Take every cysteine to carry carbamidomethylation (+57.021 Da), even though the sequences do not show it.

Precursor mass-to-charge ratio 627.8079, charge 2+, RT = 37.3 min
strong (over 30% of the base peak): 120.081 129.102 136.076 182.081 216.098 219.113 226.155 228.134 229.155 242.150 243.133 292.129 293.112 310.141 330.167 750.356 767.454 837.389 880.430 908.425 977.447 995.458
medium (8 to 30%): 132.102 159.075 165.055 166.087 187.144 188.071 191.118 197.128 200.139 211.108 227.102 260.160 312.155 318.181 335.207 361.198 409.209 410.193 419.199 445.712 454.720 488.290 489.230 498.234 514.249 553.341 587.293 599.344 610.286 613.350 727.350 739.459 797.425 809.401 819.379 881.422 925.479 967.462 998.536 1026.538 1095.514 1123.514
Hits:
#1 GFRPEYSASQL (confidence 99%)
Modified residues: none
Monoisotopic mass: 1253.6041 Da
Intensity explained: 46%
Backbone bonds with an ion: 7 of 10
Organism: Homo sapiens
Precursor neutral mass: 1253.601 Da
Interpreted peaks:
| m/z | ion |
|---|---|
| 132.10 | y1 |
| 260.16 | y2 |
| 361.20 | b3 |
| 587.29 | b5 |
| 750.36 | b6 |
| 837.39 | b7 |
| 419.20 | b7^2 |
| 908.43 | b8 |
| 454.72 | b8^2 |
| 995.46 | b9 |
| 498.23 | b9^2 |
| 1123.51 | b10 |
| 242.15 | y2-H2O |
| 243.13 | y2-NH3 |
| 330.17 | y3-NH3 |
| 819.38 | b7-H2O |
| 410.19 | b7-H2O^2 |
| 445.71 | b8-H2O^2 |
| 977.45 | b9-H2O |
| 489.23 | b9-H2O^2 |
| 880.43 | a8 |
| 967.46 | a9 |
| 120.08 | immonium F |
| 136.08 | immonium Y |

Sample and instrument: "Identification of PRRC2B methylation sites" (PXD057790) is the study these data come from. Species of origin: Homo sapiens. Sample conditions: strain: HEK 293T; extract: chymotrypsin digest. The digestion used chymotrypsin. MS2 spectra: HCD, acquired on Q Exactive.